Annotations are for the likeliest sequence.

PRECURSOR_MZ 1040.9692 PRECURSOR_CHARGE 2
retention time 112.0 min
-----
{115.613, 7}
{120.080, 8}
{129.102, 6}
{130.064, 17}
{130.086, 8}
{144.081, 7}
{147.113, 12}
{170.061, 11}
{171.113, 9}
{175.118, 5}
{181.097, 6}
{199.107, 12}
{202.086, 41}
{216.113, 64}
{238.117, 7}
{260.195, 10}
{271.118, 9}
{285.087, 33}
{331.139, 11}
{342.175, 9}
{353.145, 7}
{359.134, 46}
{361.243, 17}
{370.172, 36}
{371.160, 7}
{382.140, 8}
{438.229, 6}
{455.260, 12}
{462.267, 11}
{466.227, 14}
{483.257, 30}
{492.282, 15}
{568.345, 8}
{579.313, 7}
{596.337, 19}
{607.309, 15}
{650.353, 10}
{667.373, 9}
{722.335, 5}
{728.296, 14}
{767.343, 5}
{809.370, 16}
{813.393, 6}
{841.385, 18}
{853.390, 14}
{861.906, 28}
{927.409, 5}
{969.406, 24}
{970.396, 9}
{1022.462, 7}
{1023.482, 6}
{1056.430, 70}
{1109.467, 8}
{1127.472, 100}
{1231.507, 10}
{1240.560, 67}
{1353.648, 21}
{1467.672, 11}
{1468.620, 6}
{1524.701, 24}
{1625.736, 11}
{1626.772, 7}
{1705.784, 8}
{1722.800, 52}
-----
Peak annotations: y(1) (147.113) | y(2) (260.195) | y(3) (361.243) | y(4) (492.282) | y(5) (607.309) | y(6) (722.335) | y(7) (809.370) | y(8) (969.406) | y(9) (1056.430) | y(10) (1127.472) | y(11) (1240.560) | y(12) (1353.648) | y(13) (1467.672) | y(14) (1524.701) | y(15) (1625.736) | y(15)^2+ (813.393) | y(16) (1722.800) | y(16)^2+ (861.906) | b(2) (359.134) | b(6) (728.296) | b(7) (841.385) | y(1)-H2O (129.102) | y(1)-NH3 (130.086) | y(10)-H2O (1109.467) | y(16)-NH3 (1705.784) | y(16)-NH3^2+ (853.390) | a(1) (216.113) | a(2) (331.139) | int(PT-CO) (171.113) | int(PT-H2O) (181.097) | int(PT) (199.107) | int(PTGN) (370.172) | int(PTGNL) (483.257) | int(PTGNLL) (596.337)
Ranking:
* [+57.0215]-WDPTGNLLASC[+57.0215]SDDMTLK - 70%
* WD[+57.0215]PTGNLLASC[+57.0215]SDDMTLK - 5%
The fragments leave the site open.

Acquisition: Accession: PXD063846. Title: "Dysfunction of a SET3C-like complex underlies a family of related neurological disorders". The origin of the sample is Mus musculus. Sample conditions: strain: Flp-In T-REx 293; material: cells; genotype: TBLR1 knockout; treatment: bait: wild-type TBLR1-mCherry. Digest: trypsin. Spectra were acquired by HCD fragmentation.